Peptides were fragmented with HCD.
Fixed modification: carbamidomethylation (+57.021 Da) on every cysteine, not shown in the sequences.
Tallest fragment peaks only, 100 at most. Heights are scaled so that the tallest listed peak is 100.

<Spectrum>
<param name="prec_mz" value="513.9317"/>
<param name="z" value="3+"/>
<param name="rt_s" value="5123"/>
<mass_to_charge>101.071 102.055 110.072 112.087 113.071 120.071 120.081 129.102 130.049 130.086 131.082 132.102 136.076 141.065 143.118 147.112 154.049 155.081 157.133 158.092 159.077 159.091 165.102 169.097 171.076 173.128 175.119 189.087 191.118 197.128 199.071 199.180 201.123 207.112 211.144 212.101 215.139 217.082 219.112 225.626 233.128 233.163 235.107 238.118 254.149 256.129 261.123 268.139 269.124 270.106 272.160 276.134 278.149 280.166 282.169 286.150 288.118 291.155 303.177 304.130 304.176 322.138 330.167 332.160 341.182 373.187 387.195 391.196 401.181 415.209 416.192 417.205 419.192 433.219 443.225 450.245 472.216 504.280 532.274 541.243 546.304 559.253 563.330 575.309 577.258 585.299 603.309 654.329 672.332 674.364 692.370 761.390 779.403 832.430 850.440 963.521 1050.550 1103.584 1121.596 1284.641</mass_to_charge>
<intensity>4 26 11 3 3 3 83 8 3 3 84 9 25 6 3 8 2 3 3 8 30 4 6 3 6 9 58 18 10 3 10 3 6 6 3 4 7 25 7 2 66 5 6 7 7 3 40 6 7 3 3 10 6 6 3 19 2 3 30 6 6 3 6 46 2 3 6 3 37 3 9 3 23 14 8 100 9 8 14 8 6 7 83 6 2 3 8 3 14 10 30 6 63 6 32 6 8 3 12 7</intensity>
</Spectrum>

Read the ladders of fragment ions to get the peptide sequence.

At charge 3+, a precursor m/z of 513.9317 gives a neutral mass of 1538.773 Da.

y series read C-terminus first; origin at water plus a proton (19.018):
y1 175.119: +156.101 = R
y2 303.177: +128.058 = Q
y3 450.245: +147.068 = F
y4 563.330: +113.085 = L/I
y5 692.370: +129.040 = E
y6 779.403: +87.033 = S
y7 850.440: +71.037 = A
y8 963.521: +113.081 = L/I
y9 1050.550: +87.029 = S
y10 1121.596: +71.046 = A
y11 1284.641: +163.045 = Y
Last y ion to whole peptide (MH+): 255.14 = a stretch of undetermined residues

The b series is read from the N-terminus and starts from a proton (1.007):
b2 159.077: +158.070 = a gap that fits A + S, or G + T (order open)
b3 256.129: +97.052 = P
b4 419.192: +163.063 = Y
b6 577.258: +158.066 = a gap that fits A + S, or G + T (order open)
b8 761.390: +184.132 = a gap that fits A + L/I (order open)

Together the steps give <158.070>PYASLASELFQR, with each open stretch written as its mass. L is written for L/I.

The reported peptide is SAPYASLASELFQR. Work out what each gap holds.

Gap 158.070 -> SA (158.069)
Calculated mass 1538.773 Da; observed 1538.773 Da.

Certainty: confident, 99%
Fragment assignments:
101.07,imm Q
102.06,imm E
112.09,imm R-NH3
120.08,imm F
131.08,a2
136.08,imm Y
141.07,b2-H2O
158.09,y1-NH3
159.08,b2
169.10,internal AP
173.13,internal SL-CO
175.12,y1
189.09,internal SE-CO
199.07,internal SE-H2O
201.12,internal SL
207.11,internal YA-CO
217.08,internal SE
225.63,y3++
233.13,internal PY-CO
235.11,internal YA
238.12,b3-H2O
254.15,internal ASL-H2O
256.13,b3
261.12,internal PY
270.11,internal ASE-H2O
272.16,internal ASL
276.13,internal FQ
282.17,y4++
286.15,y2-NH3
288.12,internal ASE
303.18,y2
304.13,internal YAS-H2O
322.14,internal YAS
330.17,internal SEL
332.16,internal APY
391.20,a4
401.18,b4-H2O
417.21,y7-NH3++
419.19,b4
433.22,y3-NH3
450.25,y3
472.22,b5-H2O
532.27,internal PYASL
546.30,y4-NH3
559.25,b6-H2O
563.33,y4
577.26,b6
603.31,internal PYASLA
672.33,b7-H2O
674.36,y5-H2O
692.37,y5
761.39,b8
779.40,y6
832.43,y7-H2O
850.44,y7
963.52,y8
1050.55,y9
1103.58,y10-H2O
1121.60,y10
1284.64,y11